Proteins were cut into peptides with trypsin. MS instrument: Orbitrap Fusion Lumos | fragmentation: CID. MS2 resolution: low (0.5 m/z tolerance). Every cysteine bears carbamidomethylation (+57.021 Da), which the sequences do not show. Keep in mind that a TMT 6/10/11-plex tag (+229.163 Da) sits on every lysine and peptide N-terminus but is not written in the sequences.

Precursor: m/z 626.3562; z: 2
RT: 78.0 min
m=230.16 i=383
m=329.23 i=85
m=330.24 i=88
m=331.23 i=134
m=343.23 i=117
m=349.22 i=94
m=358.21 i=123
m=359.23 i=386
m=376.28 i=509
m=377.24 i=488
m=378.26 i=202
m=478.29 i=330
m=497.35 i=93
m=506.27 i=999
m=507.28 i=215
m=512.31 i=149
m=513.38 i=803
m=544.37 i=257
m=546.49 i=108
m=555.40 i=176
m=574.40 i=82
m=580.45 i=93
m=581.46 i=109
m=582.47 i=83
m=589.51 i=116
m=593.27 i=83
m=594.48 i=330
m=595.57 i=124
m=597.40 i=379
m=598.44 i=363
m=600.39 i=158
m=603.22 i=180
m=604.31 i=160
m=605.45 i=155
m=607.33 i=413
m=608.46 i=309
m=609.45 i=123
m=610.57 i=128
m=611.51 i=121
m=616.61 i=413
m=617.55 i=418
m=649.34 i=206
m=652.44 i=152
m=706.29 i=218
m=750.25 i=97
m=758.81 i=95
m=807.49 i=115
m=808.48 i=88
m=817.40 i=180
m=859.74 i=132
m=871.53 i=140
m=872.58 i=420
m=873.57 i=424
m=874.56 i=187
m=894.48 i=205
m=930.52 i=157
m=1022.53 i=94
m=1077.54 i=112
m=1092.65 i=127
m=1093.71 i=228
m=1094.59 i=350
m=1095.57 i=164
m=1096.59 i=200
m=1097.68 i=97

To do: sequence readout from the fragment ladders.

Precursor m/z 626.3562 at 2+ works out to 1250.698 Da neutral mass.

y series, C-terminal end first, starting from the mass of water plus a proton (19.018):
y ion 506.27: +487.25 = a gap, not read here
y ion 603.22: +96.95 = P
y ion 750.25: +147.03 = F
y ion 807.49: +57.24 = G
y ion 894.48: +86.99 = S
Interval from the last y ion to the full peptide (MH+): 357.23 = Q with the terminal +229.16

Starting from a proton (1.007), the b series reads from the N-terminus:
b1 358.21: +357.20 = Q with the terminal +229.16
b ion 649.34: +291.13 = a gap that may be C(+57.02) + M, or Q + Y (this step gives no order)
b ion 817.40: +168.06 = a gap that may be A + P (this step gives no order)
b ion 930.52: +113.12 = L/I
b ion 1077.54: +147.02 = F
The gap from the last b ion to the whole peptide (MH+, less water) is 156.15, which corresponds to R

Across the two ladders, b 817.40 to the complement of y 506.27: 70.96 = A

QSGFPALFR matches; calculated mass 1250.697 Da. Caveat: nothing in these steps tells L from I.

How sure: 99%
Fragment ions:
506.27 → y4
603.22 → y5
750.25 → y6
807.49 → y7
894.48 → y8
358.21 → b1
649.34 → b4
817.40 → b6
930.52 → b7
1077.54 → b8
330.24 → a1
617.55 → precursor-18^2+
507.28 → y4 M+1